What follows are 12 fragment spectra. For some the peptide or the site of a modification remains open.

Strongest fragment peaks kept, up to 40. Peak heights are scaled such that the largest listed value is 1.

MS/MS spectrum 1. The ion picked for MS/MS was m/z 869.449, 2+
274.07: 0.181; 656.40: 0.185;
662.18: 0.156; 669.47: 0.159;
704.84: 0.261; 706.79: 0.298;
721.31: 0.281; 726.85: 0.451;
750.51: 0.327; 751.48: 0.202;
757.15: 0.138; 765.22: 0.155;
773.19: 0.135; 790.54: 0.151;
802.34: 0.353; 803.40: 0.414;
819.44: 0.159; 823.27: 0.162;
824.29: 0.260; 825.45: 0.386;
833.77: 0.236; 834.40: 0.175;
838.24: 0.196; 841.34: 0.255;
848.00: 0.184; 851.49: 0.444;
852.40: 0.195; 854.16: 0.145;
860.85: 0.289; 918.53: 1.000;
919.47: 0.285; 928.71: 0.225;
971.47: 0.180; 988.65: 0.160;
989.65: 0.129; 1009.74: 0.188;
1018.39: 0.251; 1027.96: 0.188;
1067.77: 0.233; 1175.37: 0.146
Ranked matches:
* GLTFENSAPAPPPGAVGR (good, 90%)
Monoisotopic mass: 1736.8846 Da | Intensity explained: 34% | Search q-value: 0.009 | Precursor neutral mass: 1736.883 Da
Matched peaks:
750.51	y8+
918.53	y10+
662.18	b6+
988.65	b10+
802.34	b8-H2O+
803.40	b8-NH3+
971.47	b10-NH3+
721.31	a7+
751.48	y8+ 13C
919.47	y10+ 13C

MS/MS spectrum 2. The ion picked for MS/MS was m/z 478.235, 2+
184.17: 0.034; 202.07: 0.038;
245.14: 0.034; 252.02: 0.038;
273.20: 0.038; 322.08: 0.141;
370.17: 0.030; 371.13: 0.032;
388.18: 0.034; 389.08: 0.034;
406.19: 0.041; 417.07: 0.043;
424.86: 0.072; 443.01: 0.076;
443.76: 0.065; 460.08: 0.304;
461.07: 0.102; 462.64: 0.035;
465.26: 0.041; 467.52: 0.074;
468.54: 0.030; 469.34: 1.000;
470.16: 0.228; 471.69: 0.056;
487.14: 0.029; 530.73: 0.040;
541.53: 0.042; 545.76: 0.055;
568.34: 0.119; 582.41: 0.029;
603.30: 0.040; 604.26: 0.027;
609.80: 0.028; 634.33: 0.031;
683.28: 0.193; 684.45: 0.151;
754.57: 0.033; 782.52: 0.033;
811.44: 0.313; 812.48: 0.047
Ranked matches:
* GSGADVFFR (firm, 99%)
Monoisotopic mass: 954.4559 Da | Intensity explained: 28% | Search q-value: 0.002 | Precursor neutral mass: 954.455 Da
Matched peaks:
322.08	y2+
568.34	y4+
683.28	y5+
811.44	y7+
202.07	b3+
273.20	b4+
388.18	b5+
487.14	b6+
634.33	b7+
184.17	b3-H2O+
370.17	b5-H2O+
245.14	a4+
812.48	y7+ 13C

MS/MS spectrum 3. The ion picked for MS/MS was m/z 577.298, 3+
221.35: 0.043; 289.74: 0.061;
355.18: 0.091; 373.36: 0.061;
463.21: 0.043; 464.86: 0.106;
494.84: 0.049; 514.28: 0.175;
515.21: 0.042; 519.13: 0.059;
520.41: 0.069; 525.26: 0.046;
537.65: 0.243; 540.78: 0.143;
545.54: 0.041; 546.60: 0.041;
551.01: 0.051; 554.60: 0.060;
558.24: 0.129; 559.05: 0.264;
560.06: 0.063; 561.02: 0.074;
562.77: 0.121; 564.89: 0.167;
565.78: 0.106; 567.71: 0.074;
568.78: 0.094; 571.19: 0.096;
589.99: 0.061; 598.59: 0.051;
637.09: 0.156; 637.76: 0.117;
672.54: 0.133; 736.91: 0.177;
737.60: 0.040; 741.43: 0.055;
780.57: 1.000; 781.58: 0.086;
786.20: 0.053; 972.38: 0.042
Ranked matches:
* GISEAASEGVLHTAM[Oxidation]IK (good, 90%)
Monoisotopic mass: 1728.8716 Da | Intensity explained: 38% | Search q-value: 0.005 | Precursor neutral mass: 1728.872 Da
Matched peaks:
464.86	y8++
637.09	y12++
672.54	y13++
736.91	y14++
780.57	y15++
373.36	b8++
558.24	y10++ or y16+++

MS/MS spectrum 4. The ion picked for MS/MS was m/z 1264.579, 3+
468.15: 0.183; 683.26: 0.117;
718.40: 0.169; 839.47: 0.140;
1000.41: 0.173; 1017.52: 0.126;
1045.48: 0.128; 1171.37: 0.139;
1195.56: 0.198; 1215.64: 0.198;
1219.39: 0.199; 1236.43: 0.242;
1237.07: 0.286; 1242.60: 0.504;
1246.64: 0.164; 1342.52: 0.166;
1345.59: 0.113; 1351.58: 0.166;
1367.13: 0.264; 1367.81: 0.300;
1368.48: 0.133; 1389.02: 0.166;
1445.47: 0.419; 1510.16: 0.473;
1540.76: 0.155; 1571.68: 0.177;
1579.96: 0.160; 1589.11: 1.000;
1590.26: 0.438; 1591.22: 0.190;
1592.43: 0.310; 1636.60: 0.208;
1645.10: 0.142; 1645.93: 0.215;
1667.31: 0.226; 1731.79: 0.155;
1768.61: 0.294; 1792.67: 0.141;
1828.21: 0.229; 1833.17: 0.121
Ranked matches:
* EQSSALGTEGVFVQDDESDEKPVPDDVSITEDPEK (good, 90%)
Monoisotopic mass: 3790.7069 Da | Intensity explained: 37% | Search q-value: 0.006 | Precursor neutral mass: 3790.715 Da
Matched peaks:
718.40	y6+
1017.52	y9+
1540.76	y14+
1367.13	y24++
1445.47	y26++
1510.16	y27++
1589.11	y29++
1645.10	y30++
1792.67	b17+
1000.41	y18++ or y9-NH3+
1215.64	b23-H2O++ or y34-H2O+++
1636.60	y30-H2O++ or y30-NH3++

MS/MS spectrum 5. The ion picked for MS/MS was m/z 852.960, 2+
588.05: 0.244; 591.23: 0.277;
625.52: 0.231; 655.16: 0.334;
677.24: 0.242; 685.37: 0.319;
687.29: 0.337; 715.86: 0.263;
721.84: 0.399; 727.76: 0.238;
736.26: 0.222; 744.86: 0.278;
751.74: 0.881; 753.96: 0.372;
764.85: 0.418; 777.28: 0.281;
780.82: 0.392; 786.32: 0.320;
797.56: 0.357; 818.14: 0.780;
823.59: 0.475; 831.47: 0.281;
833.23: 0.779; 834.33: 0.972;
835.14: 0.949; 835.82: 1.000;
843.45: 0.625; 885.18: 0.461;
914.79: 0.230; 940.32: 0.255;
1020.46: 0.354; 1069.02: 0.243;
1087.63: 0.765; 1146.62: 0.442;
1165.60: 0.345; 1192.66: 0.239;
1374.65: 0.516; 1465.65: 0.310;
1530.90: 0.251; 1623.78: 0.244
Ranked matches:
* YVLNQPAVAASM[Oxidation]IGVR (firm, 99%)
Monoisotopic mass: 1703.9029 Da | Intensity explained: 15% | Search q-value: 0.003 | Precursor neutral mass: 1703.905 Da
Matched peaks:
591.23	y5+
1087.63	y11+
721.84	y14++
786.32	b7+
1374.65	b13+
1530.90	b15+

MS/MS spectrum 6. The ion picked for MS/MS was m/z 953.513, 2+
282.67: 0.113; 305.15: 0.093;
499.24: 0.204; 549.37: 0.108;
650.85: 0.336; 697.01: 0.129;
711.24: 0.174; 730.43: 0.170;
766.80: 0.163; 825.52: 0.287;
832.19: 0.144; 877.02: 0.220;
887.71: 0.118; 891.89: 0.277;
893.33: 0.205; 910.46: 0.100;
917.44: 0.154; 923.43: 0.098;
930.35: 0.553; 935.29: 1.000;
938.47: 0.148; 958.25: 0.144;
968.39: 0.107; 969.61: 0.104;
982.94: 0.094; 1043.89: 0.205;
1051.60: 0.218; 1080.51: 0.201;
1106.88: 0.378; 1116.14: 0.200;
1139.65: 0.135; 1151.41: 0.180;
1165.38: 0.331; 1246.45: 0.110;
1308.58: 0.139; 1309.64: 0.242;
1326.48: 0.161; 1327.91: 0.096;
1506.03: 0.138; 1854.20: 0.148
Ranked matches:
* IVNGTLASVILEEDFTGK (good, 90%)
Monoisotopic mass: 1905.0095 Da | Intensity explained: 14% | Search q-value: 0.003 | Precursor neutral mass: 1905.011 Da
Matched peaks:
305.15	y3+
825.52	y7+
938.47	y8+
1051.60	y9+
1308.58	y12+
968.39	b10+
549.37	y5-H2O+

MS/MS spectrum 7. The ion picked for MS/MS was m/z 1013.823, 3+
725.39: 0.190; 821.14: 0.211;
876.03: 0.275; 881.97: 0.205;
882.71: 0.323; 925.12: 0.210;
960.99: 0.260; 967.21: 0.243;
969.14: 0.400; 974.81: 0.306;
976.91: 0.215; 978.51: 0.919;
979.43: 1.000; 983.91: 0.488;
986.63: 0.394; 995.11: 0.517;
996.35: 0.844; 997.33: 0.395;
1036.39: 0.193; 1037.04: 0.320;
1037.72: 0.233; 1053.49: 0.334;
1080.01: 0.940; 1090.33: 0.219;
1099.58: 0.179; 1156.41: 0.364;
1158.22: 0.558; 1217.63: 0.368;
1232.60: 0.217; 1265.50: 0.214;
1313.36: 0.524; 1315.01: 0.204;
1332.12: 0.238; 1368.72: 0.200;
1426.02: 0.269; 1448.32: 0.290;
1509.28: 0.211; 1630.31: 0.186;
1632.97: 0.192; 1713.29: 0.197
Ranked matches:
* RDPAEIPWSDAGVDYVVEASGVFTTTEK (tentative, 60%)
* other (tentative, 40%)
Precursor neutral mass: 3038.447 Da
Matched peaks:
882.71	y8+
1036.39	b19++
1332.12	b25++

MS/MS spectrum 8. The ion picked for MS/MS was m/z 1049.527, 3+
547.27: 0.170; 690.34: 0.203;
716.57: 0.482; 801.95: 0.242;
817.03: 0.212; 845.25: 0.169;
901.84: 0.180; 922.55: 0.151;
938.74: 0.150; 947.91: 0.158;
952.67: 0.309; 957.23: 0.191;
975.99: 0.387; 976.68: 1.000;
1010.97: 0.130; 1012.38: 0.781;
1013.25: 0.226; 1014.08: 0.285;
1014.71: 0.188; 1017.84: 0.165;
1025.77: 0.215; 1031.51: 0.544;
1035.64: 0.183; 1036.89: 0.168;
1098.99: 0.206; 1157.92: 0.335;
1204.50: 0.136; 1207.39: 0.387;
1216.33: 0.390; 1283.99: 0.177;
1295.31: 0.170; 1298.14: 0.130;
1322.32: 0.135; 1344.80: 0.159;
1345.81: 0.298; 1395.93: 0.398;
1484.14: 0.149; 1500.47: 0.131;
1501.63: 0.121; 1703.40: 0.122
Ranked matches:
* EAHEQLSYAFDNGINILDTAEVYPVPIK (tentative, 60%)
* other (tentative, 40%)
Precursor neutral mass: 3145.559 Da
Matched peaks:
716.57	y6+
1344.80	y12+
845.25	b15++
901.84	b16++
1216.33	b22++
1395.93	b25++
690.34	b6-H2O+
1012.38	b9-NH3+
1157.92	b21-H2O++ or b21-NH3++
1500.47	y27-H2O++ or b27++
1013.25	b9-NH3+ 13C

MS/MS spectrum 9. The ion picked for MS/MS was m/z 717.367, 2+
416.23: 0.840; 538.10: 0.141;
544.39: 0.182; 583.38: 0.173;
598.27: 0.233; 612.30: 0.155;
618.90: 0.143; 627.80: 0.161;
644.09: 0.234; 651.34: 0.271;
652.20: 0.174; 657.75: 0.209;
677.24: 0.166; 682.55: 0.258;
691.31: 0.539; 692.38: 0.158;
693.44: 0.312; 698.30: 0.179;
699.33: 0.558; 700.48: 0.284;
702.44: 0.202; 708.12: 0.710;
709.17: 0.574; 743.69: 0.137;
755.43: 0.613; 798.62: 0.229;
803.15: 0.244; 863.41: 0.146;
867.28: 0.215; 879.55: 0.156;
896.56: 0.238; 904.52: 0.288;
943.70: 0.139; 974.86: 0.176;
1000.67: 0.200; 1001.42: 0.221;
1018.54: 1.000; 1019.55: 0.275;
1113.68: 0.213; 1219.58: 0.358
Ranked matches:
* ITSVENVFQPGDK (firm, 99%)
Monoisotopic mass: 1432.7198 Da | Intensity explained: 39% | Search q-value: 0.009 | Precursor neutral mass: 1432.719 Da
Matched peaks:
416.23	y4+
544.39	y5+
691.31	y6+
904.52	y8+
1219.58	y11+
1018.54	b9+
1001.42	b9-NH3+
708.12	precursor-H2O++
692.38	y6+ 13C
1019.55	b9+ 13C

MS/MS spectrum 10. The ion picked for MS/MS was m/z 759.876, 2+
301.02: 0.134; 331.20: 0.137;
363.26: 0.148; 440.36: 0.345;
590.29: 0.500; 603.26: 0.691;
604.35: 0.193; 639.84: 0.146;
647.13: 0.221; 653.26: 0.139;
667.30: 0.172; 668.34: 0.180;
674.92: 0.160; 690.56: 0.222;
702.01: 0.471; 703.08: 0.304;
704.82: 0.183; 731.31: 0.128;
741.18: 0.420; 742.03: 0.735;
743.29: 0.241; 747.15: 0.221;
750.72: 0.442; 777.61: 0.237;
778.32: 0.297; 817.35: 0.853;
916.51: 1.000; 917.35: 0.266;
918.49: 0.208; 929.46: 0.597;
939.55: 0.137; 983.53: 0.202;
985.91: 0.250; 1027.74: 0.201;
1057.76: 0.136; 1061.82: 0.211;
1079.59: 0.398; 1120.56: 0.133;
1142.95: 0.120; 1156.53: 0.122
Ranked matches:
* [Gln->pyro-Glu]-QQEAYVQVGAVTDK (firm, 99%)
Monoisotopic mass: 1517.7362 Da | Intensity explained: 48% | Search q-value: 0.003 | Precursor neutral mass: 1517.737 Da
Matched peaks:
363.26	y3+
590.29	y6+
817.35	y8+
916.51	y9+
1079.59	y10+
704.82	y13++
440.36	b4+
603.26	b5+
929.46	b8+
1156.53	b11+
750.72	precursor-H2O++
604.35	b5+ 13C
917.35	y9+ 13C

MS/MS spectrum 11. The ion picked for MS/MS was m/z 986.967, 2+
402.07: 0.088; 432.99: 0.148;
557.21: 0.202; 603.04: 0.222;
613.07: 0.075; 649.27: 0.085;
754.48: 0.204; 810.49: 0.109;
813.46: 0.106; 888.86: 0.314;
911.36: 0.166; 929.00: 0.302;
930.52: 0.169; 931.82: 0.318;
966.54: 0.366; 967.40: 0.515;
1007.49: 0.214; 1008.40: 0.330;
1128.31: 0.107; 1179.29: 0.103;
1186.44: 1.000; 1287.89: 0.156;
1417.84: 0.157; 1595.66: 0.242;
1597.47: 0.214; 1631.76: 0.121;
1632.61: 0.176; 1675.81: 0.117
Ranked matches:
* NGGINTETGYPYVSGTGSAK (good, 90%)
Monoisotopic mass: 1971.9174 Da | Intensity explained: 33% | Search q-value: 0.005 | Precursor neutral mass: 1971.919 Da
Matched peaks:
966.54	y10+
1186.44	y12+
1287.89	y13+
1631.76	y16+
557.21	b6+
1007.49	b10+

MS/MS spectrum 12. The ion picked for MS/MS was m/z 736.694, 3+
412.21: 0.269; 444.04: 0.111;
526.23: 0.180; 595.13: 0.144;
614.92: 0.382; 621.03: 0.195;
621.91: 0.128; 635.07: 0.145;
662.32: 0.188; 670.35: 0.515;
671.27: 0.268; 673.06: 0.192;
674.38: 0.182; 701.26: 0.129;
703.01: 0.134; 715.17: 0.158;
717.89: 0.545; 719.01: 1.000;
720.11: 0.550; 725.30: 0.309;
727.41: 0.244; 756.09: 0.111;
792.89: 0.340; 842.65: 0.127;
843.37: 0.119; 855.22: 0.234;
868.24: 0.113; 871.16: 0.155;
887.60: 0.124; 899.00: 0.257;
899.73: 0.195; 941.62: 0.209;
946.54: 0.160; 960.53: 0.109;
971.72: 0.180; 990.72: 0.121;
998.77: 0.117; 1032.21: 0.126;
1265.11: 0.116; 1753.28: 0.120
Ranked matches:
* YEDNFDANSNVAIMVLPAPK (tentative, 60%)
* other (tentative, 40%)
Precursor neutral mass: 2207.060 Da
Matched peaks:
412.21	y4+
855.22	b7+
635.07	b11++
670.35	b12++
727.41	b13++
792.89	b14++
842.65	b15++
899.00	b16++

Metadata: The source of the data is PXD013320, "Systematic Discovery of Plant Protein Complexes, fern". Species of origin: Ceratopteris richardii. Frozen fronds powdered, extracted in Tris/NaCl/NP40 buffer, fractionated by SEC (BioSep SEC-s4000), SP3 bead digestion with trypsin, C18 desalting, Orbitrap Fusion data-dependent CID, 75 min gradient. Proteolytic enzyme: trypsin. Mass spectrometer: Orbitrap Fusion. Fragments were measured at unit resolution, so match them within 0.5 m/z.